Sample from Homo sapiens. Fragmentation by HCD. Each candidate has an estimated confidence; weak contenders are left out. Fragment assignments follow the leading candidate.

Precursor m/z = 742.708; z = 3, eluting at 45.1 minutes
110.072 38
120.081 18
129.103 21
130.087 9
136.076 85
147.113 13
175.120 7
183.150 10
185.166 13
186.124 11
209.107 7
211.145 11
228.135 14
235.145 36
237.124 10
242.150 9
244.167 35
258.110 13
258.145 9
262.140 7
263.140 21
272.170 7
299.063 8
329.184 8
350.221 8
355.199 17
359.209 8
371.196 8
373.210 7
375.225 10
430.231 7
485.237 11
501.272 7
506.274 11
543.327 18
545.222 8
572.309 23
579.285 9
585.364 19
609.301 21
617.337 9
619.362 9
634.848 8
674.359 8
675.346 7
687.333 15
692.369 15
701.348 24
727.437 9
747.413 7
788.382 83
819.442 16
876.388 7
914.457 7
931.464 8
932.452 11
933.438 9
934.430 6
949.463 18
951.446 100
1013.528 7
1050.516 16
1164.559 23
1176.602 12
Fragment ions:
y1 147.113
y2 244.167
y3 373.210
y4 501.272
y5 572.309
y6 701.348
y7 788.382
y8 951.446
y9 1050.516
y10 1164.559
b2 263.140
b5 579.285
b6 692.369
b8 949.463
b10 1176.602
y1-H2O 129.103
y1-NH3 130.087
y3-H2O 355.199
y8-H2O 933.438
b6-H2O 674.359
b8-H2O 931.464
a2 235.145
int NI 228.135
int IQ 242.150
int QE 258.110
int TNI 329.184
int IQE 371.196
int TTNI 430.231
int NIQE 485.237
immonium Y 136.076
Sequence: VYTTNIQELNVYSEAQEPK
Estimated probability: 99%
Lower-ranked matches: none found
Formula: C98H152N24O35; Calculated mass: 2225.0852 Da; Intensity explained: 64%; Protein: Leupaxin (LPXN, O60711); Residues: 61-79; Taxon: Homo sapiens